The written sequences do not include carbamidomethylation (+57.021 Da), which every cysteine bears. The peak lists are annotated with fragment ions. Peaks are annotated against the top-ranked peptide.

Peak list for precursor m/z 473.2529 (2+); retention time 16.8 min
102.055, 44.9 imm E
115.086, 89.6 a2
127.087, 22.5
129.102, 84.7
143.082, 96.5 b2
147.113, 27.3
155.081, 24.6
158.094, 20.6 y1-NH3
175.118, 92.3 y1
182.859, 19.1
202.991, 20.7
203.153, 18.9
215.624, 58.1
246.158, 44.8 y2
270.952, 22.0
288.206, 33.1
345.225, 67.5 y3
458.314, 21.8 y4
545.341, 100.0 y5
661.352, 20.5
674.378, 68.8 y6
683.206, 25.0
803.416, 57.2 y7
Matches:
- AAEESIVAR (confidence 99%)
Theoretical neutral mass: 944.4927 Da | Precursor error: -1.5 ppm | Cleavages seen: 7 of 8 | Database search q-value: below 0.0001 | From protein: Dihydroorotase (pyrC, P9WHL3) | Position in protein: 207-215 | Organism: Mycobacterium tuberculosis | Measured neutral mass: 944.491 Da

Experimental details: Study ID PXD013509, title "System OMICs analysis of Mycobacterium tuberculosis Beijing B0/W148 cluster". The sample comes from Mycobacterium tuberculosis. Proteins were subjected to digestion with trypsin. Measurements were performed with Q Exactive as the instrument.